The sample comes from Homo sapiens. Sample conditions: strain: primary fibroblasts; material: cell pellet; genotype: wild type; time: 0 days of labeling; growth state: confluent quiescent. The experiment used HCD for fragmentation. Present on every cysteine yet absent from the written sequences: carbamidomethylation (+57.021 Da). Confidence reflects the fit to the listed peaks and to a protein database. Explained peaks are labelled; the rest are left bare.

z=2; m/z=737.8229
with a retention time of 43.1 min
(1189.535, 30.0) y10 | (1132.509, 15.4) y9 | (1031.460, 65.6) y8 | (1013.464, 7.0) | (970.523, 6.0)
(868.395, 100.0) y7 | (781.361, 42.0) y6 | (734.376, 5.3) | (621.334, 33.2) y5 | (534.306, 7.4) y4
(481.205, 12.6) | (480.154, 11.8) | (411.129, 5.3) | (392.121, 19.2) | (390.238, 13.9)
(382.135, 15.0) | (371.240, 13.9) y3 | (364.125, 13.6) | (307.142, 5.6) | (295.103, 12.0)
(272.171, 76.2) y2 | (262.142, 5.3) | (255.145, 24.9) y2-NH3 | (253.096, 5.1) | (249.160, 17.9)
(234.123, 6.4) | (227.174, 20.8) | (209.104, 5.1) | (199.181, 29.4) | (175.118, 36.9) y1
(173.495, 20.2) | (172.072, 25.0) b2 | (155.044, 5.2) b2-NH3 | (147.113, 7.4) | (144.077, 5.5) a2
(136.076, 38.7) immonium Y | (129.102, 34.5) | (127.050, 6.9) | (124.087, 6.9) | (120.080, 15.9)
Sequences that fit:
  NGNGTYSCSYVPR: near certain
Mods: only the fixed ones
Chemical formula: C61H91N19O22S
Theoretical neutral mass: 1473.6307 Da
Matched intensity: 63%
Backbone bonds with an ion: 11 of 12
From protein: Filamin-A (FLNA, P21333)
Location: 726-738
Protein's organism: Homo sapiens
Precursor neutral mass: 1473.631 Da
Residues the ladder does not order: N1-G2